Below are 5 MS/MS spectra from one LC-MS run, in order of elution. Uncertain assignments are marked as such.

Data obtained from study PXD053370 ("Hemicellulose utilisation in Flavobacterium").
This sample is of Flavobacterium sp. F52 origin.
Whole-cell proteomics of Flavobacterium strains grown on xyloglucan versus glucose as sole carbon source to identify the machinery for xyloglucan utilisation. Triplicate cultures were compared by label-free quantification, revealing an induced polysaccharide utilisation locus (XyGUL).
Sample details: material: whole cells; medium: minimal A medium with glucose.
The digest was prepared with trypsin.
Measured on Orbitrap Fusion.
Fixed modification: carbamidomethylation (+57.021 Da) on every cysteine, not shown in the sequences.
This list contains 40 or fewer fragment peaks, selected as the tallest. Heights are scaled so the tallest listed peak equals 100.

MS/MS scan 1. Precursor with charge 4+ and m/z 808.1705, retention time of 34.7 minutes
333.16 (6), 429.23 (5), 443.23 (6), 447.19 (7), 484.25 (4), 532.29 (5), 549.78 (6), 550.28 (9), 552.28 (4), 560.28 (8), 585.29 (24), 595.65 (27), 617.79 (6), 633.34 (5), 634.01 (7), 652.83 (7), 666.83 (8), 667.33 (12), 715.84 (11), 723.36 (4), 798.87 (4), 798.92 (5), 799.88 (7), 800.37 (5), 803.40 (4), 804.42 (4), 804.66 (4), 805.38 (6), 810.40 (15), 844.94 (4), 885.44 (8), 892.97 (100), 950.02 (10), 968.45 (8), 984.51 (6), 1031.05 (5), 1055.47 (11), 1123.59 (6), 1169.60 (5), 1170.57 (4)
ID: VRLTN[Deamidated]GNEVNAYIPGEGHNLQEHSIVLVR
Match confidence: possible
Could also be: VRLTNGN[Deamidated]EVNAYIPGEGHNLQEHSIVLVR (unlikely)
Too few site-determining ions to place the modification firmly.
Peaks accounted for for the leading candidate: 443.23 [b8²⁺] | 532.29 [y9-NH3²⁺] | 549.78 [b10²⁺] | 585.29 [b11²⁺] | 595.65 [y16³⁺] | 633.34 [y17³⁺] | 666.83 [b12²⁺] | 667.33 [b12²⁺ isotope] | 723.36 [b13²⁺] | 885.44 [b8] | 892.97 [y16²⁺] | 984.51 [b9] | 1031.05 [y18²⁺] | 1123.59 [y20²⁺] | 1169.60 [b11]

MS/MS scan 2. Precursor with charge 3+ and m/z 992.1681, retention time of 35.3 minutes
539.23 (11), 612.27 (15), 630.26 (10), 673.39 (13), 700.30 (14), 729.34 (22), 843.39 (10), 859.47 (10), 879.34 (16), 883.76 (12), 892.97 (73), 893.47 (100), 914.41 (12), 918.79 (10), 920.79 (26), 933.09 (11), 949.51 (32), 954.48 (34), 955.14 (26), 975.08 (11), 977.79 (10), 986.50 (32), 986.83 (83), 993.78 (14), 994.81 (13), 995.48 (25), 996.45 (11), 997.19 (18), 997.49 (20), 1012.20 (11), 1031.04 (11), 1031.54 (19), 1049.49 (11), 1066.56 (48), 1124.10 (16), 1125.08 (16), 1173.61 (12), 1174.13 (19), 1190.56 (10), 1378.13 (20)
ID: LTN[Deamidated]GNEVNAYIPGEGHNLQEHSIVLVR
Match confidence: unlikely
Could also be: LTNGNEVN[Deamidated]AYIPGEGHNLQEHSIVLVR (unlikely); LTNGN[Deamidated]EVNAYIPGEGHNLQEHSIVLVR (unlikely)
Too few site-determining ions to place the modification firmly.
Peaks accounted for for the leading candidate: 612.27 [b6-H2O] | 630.26 [b6] | 729.34 [b7] | 843.39 [b8] | 892.97 [y16²⁺] | 893.47 [y16²⁺ isotope] | 914.41 [b9] | 920.79 [y25³⁺] | 949.51 [y17²⁺] | 954.48 [y26³⁺] | 986.50 [precursor-NH3³⁺] | 986.83 [precursor-NH3³⁺ isotope] | 1031.04 [y18²⁺] | 1031.54 [y18²⁺ isotope] | 1066.56 [y19²⁺] | 1190.56 [b11]

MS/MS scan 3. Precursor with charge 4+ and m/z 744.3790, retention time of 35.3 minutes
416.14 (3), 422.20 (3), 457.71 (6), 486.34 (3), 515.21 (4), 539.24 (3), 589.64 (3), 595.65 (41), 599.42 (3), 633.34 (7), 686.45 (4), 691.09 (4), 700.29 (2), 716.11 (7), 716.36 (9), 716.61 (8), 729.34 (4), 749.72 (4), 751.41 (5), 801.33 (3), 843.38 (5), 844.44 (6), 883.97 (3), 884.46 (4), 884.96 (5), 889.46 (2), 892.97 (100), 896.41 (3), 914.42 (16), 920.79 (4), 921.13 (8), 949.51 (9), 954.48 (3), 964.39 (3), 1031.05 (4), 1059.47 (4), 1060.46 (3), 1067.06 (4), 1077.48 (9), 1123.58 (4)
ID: LTN[Deamidated]GNEVNAYIPGEGHNLQEHSIVLVR
Match confidence: likely
Could also be: LTNGN[Deamidated]EVNAYIPGEGHNLQEHSIVLVR (unlikely)
Too few site-determining ions to place the modification firmly.
Peaks accounted for for the leading candidate: 416.14 [N[Deamidated]GNE internal] | 486.34 [y4] | 595.65 [y16³⁺] | 599.42 [y5] | 633.34 [y17³⁺] | 686.45 [y6] | 716.11 [y26⁴⁺] | 716.36 [y26⁴⁺ isotope] | 716.61 [y26⁴⁺ 2nd isotope] | 729.34 [b7] | 751.41 [y13²⁺] | 843.38 [b8] | 844.44 [y15²⁺] | 883.97 [y16-H2O²⁺] | 884.46 [y16-NH3²⁺] | 884.96 [y16-NH3²⁺ isotope] | 892.97 [y16²⁺] | 896.41 [b9-H2O] | 914.42 [b9] | 920.79 [y25³⁺] | 921.13 [y25³⁺ isotope] | 949.51 [y17²⁺] | 954.48 [y26³⁺] | 1031.05 [y18²⁺] | 1059.47 [b10-H2O] | 1060.46 [b10-NH3] | 1077.48 [b10] | 1123.58 [y20²⁺]

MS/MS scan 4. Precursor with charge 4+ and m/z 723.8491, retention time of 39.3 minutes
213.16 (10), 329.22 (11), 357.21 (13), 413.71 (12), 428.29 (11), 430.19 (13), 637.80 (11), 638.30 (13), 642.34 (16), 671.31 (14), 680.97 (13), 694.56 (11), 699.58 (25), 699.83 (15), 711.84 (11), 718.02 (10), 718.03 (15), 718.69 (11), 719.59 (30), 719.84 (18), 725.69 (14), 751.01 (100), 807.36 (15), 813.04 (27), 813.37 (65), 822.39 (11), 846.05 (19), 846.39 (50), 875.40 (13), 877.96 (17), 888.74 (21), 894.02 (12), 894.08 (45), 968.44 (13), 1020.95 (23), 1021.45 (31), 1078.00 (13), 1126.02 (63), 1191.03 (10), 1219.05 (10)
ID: VIGSVGEPINEEAWHWFN[Deamidated]DHVGDKR
Match confidence: likely
Could also be: VIGSVGEPIN[Deamidated]EEAWHWFNDHVGDKR (unlikely)
Too few site-determining ions to place the modification firmly.
Peaks accounted for for the leading candidate: 213.16 [b2] | 329.22 [a4] | 357.21 [b4] | 413.71 [y7²⁺] | 637.80 [y10²⁺] | 638.30 [y10²⁺ isotope] | 642.34 [b7] | 680.97 [y16³⁺] | 719.59 [precursor-NH3⁴⁺] | 719.84 [precursor-NH3⁴⁺ isotope] | 751.01 [y18³⁺] | 813.04 [y20³⁺] | 846.05 [y21³⁺] | 846.39 [y21³⁺ isotope] | 894.08 [y23³⁺] | 1020.95 [y16²⁺] | 1021.45 [y16²⁺ isotope] | 1126.02 [y18²⁺] | 1219.05 [y20²⁺]

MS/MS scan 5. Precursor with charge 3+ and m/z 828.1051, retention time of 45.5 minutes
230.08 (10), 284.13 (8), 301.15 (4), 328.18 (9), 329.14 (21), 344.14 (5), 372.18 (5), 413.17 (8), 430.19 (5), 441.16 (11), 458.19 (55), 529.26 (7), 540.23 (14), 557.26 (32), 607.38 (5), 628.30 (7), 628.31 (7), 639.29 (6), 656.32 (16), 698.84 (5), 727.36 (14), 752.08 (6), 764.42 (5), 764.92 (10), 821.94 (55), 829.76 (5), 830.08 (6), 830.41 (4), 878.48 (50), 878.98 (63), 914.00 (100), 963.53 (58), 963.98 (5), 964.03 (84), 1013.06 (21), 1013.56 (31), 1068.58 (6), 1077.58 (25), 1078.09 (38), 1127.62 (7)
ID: DNVEVVAIN[Deamidated]DLLDVDHLAYLLK
Match confidence: likely
Peaks accounted for: 230.08 [b2] | 301.15 [a3] | 328.18 [VEV internal] | 329.14 [b3] | 344.14 [IN[Deamidated]D internal] | 430.19 [a4] | 441.16 [b4-NH3] | 458.19 [b4] | 529.26 [a5] | 540.23 [b5-NH3] | 557.26 [b5] | 607.38 [y5] | 639.29 [b6-NH3] | 656.32 [b6] | 727.36 [b7] | 764.42 [y13²⁺] | 821.94 [y14²⁺] | 878.48 [y15²⁺] | 878.98 [y15²⁺ isotope] | 914.00 [y16²⁺] | 963.53 [y17²⁺] | 964.03 [y17²⁺ isotope] | 1013.06 [y18²⁺] | 1013.56 [y18²⁺ isotope] | 1068.58 [y19-H2O²⁺] | 1077.58 [y19²⁺] | 1078.09 [y19²⁺ isotope]